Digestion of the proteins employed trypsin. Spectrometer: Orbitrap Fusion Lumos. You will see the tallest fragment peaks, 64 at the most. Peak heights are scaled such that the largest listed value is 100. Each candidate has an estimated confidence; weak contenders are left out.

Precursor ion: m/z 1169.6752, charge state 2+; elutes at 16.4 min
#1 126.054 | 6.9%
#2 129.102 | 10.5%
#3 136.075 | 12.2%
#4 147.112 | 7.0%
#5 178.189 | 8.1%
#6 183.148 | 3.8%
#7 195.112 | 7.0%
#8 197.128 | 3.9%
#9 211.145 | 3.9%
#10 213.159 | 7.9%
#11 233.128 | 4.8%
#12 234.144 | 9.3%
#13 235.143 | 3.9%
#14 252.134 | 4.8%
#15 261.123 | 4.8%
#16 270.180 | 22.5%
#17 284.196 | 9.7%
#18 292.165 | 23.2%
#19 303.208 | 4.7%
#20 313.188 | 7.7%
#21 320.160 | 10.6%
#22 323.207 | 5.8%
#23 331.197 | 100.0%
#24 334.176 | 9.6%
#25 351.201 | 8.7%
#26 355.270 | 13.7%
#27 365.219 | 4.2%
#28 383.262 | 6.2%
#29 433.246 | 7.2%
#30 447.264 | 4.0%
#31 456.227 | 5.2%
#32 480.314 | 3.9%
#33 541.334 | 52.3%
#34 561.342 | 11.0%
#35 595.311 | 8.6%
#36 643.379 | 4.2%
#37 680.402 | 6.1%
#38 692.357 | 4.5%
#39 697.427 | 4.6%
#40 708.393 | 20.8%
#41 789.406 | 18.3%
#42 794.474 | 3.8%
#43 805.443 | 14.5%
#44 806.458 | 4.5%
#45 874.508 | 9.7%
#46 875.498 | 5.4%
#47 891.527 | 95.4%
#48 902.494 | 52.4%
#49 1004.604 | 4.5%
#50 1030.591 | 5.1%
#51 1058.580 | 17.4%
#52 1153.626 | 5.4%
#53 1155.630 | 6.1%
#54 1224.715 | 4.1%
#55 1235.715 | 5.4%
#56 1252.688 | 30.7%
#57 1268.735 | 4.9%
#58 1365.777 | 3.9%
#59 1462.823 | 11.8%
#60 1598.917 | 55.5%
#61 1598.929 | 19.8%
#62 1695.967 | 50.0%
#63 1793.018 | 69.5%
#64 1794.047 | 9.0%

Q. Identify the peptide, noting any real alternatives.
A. VLGLYPPPPGLTEIPPGVPLPSK [99%]

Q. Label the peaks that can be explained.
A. 129.10 is y1-H2O | 136.08 is Y immonium | 147.11 is y1 | 183.15 is int IP-CO | 195.11 is int PP | 197.13 is int VP | 211.15 is int IP | 213.16 is b2 | 233.13 is int YP-CO | 234.14 is y2 | 252.13 is int PPG | 261.12 is int YP | 270.18 is b3 | 284.20 is int LGL | 292.17 is int PPP | 313.19 is y3-H2O | 331.20 is y3 | 334.18 is int GLY | 351.20 is int PPGV | 355.27 is a4 | 365.22 is int PPGL | 383.26 is b4 | 541.33 is y5 | 561.34 is int PPGVPL | 643.38 is b6 | 680.40 is y7-NH3 | 697.43 is y7 | 794.47 is y8 | 874.51 is y9-NH3 | 891.53 is y9 | 1004.60 is y10 | 1598.92 is y16 | 1695.97 is y17 | 1793.02 is y18

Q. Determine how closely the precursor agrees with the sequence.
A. Using the theoretical m/z of 1169.6747, one obtains an error of +0.4 ppm.

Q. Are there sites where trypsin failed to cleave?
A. Missed cleavages: none.